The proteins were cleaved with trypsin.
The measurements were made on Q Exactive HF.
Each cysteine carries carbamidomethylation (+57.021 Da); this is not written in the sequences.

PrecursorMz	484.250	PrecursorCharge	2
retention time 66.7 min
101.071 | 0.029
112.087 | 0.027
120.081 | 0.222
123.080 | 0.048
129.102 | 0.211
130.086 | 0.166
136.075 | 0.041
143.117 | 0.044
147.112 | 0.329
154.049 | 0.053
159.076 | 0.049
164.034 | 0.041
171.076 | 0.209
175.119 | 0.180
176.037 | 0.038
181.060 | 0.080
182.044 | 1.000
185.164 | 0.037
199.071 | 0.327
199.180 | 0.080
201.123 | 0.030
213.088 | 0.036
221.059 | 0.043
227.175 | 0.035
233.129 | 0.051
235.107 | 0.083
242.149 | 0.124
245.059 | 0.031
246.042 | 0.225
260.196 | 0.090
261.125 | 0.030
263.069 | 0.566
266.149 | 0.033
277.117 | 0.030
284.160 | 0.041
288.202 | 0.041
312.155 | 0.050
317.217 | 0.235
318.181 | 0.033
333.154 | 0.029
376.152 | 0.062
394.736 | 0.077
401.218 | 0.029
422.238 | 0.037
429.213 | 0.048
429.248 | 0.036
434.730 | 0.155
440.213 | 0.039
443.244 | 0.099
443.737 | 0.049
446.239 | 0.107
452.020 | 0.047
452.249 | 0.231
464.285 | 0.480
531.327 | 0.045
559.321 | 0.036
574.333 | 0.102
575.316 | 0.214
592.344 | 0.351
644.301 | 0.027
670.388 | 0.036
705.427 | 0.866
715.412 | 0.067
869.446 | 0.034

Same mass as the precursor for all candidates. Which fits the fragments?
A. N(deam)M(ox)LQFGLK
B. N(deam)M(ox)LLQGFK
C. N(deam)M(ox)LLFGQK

It is A, N(deam)M(ox)LQFGLK. Ion types: b and y; matched: 8 for A, 5 for B and 5 for C.

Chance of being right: 99%
Annotated peaks: 101.071 (Q immonium); 120.081 (F immonium); 129.102 (y1-H2O); 130.086 (y1-NH3); 147.112 (y1); 199.071 (b2-CH4SO); 233.129 (internal M(ox)L-CO); 242.149 (internal LQ); 245.059 (b2-H2O); 246.042 (b2-NH3); 260.196 (y2); 261.125 (internal M(ox)L); 263.069 (b2); 312.155 (b3-CH4SO); 317.217 (y3); 318.181 (internal FGL); 333.154 (internal QFG); 376.152 (b3); 440.213 (b4-CH4SO); 446.239 (internal LQFG); 452.249 (p-CH4SO^2); 464.285 (y4); 575.316 (y5-NH3); 592.344 (y5); 644.301 (b6-CH4SO); 705.427 (y6)